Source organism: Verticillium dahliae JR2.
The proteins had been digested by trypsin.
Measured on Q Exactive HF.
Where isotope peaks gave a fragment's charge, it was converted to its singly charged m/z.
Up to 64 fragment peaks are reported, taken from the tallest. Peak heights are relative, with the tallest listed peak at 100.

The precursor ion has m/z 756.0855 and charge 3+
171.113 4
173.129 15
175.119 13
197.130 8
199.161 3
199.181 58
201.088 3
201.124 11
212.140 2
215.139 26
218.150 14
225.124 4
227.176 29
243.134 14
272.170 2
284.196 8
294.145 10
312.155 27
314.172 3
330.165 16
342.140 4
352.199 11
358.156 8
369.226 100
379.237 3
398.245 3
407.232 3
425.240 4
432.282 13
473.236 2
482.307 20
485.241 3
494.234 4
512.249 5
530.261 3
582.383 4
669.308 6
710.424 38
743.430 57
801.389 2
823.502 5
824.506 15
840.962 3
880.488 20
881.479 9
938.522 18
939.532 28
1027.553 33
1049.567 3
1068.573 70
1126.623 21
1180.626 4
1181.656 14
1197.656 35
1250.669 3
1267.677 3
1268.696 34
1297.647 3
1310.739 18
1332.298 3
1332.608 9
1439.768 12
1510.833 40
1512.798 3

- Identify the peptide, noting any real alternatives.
  LLGSGSAGIAELAVFHPVDTIAK [0.99]

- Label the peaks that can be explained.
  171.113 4 int(LG)
173.129 15 none
175.119 13 none
197.130 8 int(PV)
199.161 3 none
199.181 58 a2
201.088 3 int(AE)
201.124 11 y2-NH3
212.140 2 none
215.139 26 int(TI)
218.150 14 y2
225.124 4 int(EL-H2O)
227.176 29 b2
243.134 14 int(EL)
272.170 2 none
284.196 8 b3
294.145 10 none
312.155 27 int(PVD)
314.172 3 int(IAE)
330.165 16 int(DTI)
342.140 4 none
352.199 11 none
358.156 8 none
369.226 100 none
379.237 3 none
398.245 3 none
407.232 3 none
425.240 4 none
432.282 13 y4
473.236 2 none
482.307 20 none
485.241 3 none
494.234 4 none
512.249 5 none
530.261 3 none
582.383 4 none
669.308 6 none
710.424 38 none
743.430 57 y7
801.389 2 none
823.502 5 none
824.506 15 none
840.962 3 y16^2
880.488 20 y8
881.479 9 none
938.522 18 none
939.532 28 none
1027.553 33 y9
1049.567 3 none
1068.573 70 y22-NH3^2
1126.623 21 y10
1180.626 4 y11-NH3
1181.656 14 none
1197.656 35 y11
1250.669 3 none
1267.677 3 none
1268.696 34 none
1297.647 3 none
1310.739 18 y12
1332.298 3 none
1332.608 9 none
1439.768 12 none
1510.833 40 y14
1512.798 3 none

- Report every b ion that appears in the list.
  b2 and b3.